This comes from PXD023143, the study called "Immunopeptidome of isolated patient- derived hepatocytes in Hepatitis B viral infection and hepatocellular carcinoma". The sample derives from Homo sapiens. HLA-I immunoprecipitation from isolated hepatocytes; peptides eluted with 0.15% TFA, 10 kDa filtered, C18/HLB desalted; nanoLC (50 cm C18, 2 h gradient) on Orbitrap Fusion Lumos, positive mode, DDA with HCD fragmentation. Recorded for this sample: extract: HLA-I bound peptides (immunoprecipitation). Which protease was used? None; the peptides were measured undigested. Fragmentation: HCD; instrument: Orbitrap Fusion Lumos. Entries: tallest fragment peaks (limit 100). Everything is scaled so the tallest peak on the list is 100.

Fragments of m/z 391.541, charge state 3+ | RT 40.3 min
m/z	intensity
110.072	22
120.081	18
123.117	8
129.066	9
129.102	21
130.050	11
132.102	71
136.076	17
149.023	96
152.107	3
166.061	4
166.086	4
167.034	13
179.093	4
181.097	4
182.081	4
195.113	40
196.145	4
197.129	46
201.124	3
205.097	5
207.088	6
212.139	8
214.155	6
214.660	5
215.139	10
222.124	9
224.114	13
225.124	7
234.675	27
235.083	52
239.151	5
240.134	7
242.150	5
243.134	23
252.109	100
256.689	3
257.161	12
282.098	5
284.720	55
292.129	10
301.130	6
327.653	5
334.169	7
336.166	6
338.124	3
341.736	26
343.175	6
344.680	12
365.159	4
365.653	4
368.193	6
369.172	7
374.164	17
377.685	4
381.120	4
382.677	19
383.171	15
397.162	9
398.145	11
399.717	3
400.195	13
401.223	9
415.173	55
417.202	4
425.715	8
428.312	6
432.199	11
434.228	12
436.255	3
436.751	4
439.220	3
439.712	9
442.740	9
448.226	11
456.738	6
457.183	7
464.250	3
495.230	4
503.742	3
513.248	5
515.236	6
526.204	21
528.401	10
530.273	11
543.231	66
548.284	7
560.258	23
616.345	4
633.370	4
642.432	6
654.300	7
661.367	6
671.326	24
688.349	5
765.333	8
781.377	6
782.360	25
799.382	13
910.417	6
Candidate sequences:
- NHYQKQLEI (prob. 99%)
Theoretical neutral mass: 1171.5986 Da
Bond coverage: 7 of 8
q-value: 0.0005
Protein: Alpha-2-macroglobulin receptor-associated protein (LRPAP1, P30533)
Residues: 292-300
Species: Homo sapiens
Residues whose order the peaks leave open: N1-H2
Fragment ions: 110.072 [immonium H], 132.102 [y1], 136.076 [immonium Y], 214.155 [internal QL-CO], 224.114 [a2], 235.083 [b2-NH3], 242.150 [internal QL], 243.134 [y2-H2O], 252.109 [b2], 257.161 [internal QK], 292.129 [internal YQ], 301.130 [internal HY], 327.653 [b5-NH3++], 336.166 [b5++], 397.162 [b3-H2O], 398.145 [b3-NH3], 400.195 [b6++], 415.173 [b3], 448.226 [b7-NH3++], 456.738 [b7++], 515.236 [a4], 526.204 [b4-NH3], 543.231 [b4], 548.284 [internal YQKQ], 654.300 [b5-NH3], 671.326 [b5], 781.377 [b6-H2O], 782.360 [b6-NH3], 799.382 [b6]